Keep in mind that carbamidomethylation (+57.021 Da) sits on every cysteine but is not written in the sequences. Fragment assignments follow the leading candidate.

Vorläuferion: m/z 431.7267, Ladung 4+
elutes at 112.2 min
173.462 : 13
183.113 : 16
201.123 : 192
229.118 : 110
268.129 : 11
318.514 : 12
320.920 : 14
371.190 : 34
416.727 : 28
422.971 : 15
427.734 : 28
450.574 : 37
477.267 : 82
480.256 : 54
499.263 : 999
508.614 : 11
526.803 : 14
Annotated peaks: y6(2+) at 371.19; y7(2+) +L at 427.73; y8(2+) +V at 477.27; y8(3+) at 318.51; y9(2+) +V at 526.80; y12(3+) +AT[Formyl]W at 480.26; y13(3+) +G at 499.26; b2 +DL at 229.12; b3-18 at 268.13; a2 at 201.12
Possible sequences:
1. DLGAT[Formyl]WVVLGHSERR, probability 35%
Observed mass: 1722.878 Da

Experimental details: Biological source: Mus musculus. Sample details: run type: fraction series; strain: C57BL/6; material: hippocampus; extract: synaptosome fraction; treatment: DSSO cross-linking; fraction: SCX fraction 19. Proteolysis: trypsin. Spectra from LTQ Orbitrap Elite, fragmentation method CID.